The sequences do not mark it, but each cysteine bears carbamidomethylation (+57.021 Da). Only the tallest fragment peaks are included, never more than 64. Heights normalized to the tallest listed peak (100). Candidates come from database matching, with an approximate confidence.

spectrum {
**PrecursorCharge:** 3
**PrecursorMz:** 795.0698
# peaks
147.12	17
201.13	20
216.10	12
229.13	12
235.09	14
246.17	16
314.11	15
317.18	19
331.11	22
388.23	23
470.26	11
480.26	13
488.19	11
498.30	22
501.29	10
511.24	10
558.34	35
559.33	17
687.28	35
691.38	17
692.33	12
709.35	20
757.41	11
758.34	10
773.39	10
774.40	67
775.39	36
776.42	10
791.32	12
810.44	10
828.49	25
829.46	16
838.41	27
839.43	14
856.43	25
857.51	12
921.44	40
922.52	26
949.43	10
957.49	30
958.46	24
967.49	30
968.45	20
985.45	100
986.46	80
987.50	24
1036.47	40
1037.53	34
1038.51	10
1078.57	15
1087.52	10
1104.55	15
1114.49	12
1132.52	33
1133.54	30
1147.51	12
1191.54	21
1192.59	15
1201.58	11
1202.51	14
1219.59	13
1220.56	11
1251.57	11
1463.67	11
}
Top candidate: EVIRPNFEFSQDFSEGLAAVK
Certainty: very high
Not ruled out: n/a
Molecular formula: C108H163N27O34
Calculated monoisotopic mass: 2382.1856 Da
Intensity explained: 68%
Cleavages seen: 16 of 20
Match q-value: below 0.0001
Organism: Trichodesmium erythraeum
Measured neutral mass: 2382.188 Da
Order not fixed by the main ion series: E1-R4, P5-N6
Matched peaks:
147.12: y1
201.13: a2
229.13: b2 or y2-NH3
246.17: y2
314.11: a3
317.18: y3
388.23: y4
470.26: a4
480.26: b4-H2O
498.30: b4
501.29: y5
558.34: y6
559.33: y6 M+1
687.28: y7
691.38: b6-H2O
709.35: b6
757.41: y8-NH3
774.40: y8
775.39: y8 M+1
856.43: b7
857.51: b7 M+1
921.44: y9
922.52: y9 M+1
957.49: a8
967.49: b8-H2O
985.45: b8
986.46: b8 M+1
1036.47: y10
1104.55: a9
1114.49: b9-H2O
1132.52: b9
1147.51: y11-NH3
1201.58: b10-H2O
1202.51: b10-NH3
1219.59: b10
1220.56: b10 M+1
1251.57: y12

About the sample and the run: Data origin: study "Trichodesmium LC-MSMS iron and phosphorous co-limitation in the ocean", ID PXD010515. The material is from Trichodesmium erythraeum IMS101. The sample was digested using trypsin. The spectra were recorded on Orbitrap Fusion. Fragment masses are of low resolution, good to about 0.5 m/z.